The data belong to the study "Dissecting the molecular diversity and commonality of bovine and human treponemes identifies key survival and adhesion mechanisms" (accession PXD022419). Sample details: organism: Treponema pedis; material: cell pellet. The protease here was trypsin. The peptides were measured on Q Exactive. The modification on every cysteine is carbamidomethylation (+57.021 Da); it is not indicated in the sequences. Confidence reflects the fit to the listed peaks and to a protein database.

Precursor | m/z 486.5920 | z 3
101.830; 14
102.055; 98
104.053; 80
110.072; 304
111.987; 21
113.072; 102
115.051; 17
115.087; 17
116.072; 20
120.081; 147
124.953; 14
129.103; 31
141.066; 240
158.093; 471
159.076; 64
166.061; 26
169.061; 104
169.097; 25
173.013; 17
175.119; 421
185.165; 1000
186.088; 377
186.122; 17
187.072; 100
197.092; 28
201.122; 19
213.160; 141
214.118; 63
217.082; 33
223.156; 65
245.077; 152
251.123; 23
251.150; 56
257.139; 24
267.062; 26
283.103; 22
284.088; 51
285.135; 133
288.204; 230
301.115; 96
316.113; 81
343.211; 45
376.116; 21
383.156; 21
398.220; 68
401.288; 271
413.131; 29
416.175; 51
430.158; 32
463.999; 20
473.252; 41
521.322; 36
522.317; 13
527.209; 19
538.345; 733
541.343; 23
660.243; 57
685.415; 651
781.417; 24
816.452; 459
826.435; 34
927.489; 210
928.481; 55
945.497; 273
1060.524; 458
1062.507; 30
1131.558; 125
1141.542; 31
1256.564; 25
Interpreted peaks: 175.119 [y1 +R], 288.204 [y2 +L], 401.288 [y3 +I], 538.345 [y4 +H], 685.415 [y5 +F], 343.211 [y5++], 816.452 [y6 +M], 945.497 [y7 +E], 473.252 [y7++], 1060.524 [y8 +D], 1131.558 [y9 +A], 213.160 [b2 +LV], 158.093 [y1-NH3], 521.322 [y4-NH3], 927.489 [y7-H2O], 185.165 [a2], 159.076 [internal AD-CO], 186.088 [internal NA], 186.122 [internal VN-CO], 187.072 [internal AD], 214.118 [internal VN], 217.082 [internal DE-CO], 223.156 [internal HI-CO], 245.077 [internal DE], 251.150 [internal HI], 257.139 [internal FH-CO], 285.135 [internal FH], 301.115 [internal NAD], 316.113 [internal ADE], 376.116 [internal DEM], 398.220 [internal FHI], 416.175 [internal MFH], 430.158 [internal NADE], 102.055 [imm. E], 104.053 [imm. M], 110.072 [imm. H], 120.081 [imm. F]
Putative peptide: LVNADEMFHILR, probability 0.99
Modifications: none
Precursor error: +3.1 ppm
Explained intensity: 86%
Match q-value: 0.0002
From protein: Uncharacterized protein (TPE_0577, S5ZYF6)
Neutral mass: 1456.754 Da
Order not shown by the fragments: L1-V2